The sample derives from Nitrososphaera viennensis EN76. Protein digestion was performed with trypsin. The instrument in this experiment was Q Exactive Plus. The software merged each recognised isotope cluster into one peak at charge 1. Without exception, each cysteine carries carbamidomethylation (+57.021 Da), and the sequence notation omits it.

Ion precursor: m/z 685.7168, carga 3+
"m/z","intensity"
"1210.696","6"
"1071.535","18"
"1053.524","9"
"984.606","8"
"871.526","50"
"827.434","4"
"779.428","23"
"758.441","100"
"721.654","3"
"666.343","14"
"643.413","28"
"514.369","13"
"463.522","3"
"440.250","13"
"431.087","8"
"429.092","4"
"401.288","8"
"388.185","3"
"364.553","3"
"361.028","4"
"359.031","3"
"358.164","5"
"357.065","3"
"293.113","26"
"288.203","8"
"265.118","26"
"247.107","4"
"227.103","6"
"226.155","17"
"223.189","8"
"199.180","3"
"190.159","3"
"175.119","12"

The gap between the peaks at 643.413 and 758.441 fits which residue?
A residue mass of 115.027, that of aspartate (D), matches the observed gap of 115.028.

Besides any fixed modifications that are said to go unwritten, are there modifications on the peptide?
Modifications to report: none.

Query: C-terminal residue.
It is arginine (R).

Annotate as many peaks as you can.
y1 175.119, int PK 226.155, int PE 227.103, a2 265.118, y2 288.203, b2 293.113, int IDE 358.164, b3-H2O 388.185, y3 401.288, int PKVD 440.250, y4 514.369, y5 643.413, int PKVDPE 666.343, y6 758.441, b7-H2O 827.434, y7 871.526, y8 984.606, b9-H2O 1053.524, b9 1071.535, y10 1210.696

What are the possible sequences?
EYLPKVDPELIDELLLR (confident, 99%)

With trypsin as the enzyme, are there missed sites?
Yes, 1: after K5.

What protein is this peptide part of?
Carboxypeptidase regulatory-like domain-containing protein (NVIE_014210, A0A060HQ32), residues 21 to 37.